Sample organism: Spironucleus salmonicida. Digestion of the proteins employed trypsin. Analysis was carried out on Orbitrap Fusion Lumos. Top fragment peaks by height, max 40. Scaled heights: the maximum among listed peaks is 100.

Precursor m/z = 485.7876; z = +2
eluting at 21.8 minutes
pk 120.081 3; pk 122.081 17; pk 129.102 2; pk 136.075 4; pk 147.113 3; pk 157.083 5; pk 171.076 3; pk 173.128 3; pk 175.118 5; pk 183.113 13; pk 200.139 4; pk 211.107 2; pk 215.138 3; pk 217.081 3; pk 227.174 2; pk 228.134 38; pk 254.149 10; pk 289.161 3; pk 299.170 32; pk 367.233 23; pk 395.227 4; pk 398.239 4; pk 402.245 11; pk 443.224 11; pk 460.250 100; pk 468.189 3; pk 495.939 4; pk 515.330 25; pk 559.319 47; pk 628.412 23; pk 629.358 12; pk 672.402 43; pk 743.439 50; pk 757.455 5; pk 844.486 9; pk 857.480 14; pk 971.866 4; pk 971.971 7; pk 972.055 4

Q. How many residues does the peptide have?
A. 9 residues.

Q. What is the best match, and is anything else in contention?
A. LNALVPTSR - confident

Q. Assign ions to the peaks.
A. [(175.118, "y1"), (200.139, "a2"), (211.107, "b2-NH3"), (228.134, "b2"), (299.170, "b3"), (395.227, "b4-NH3"), (398.239, "NALV internal"), (443.224, "y4-NH3"), (460.250, "y4"), (559.319, "y5"), (672.402, "y6"), (743.439, "y7"), (857.480, "y8")]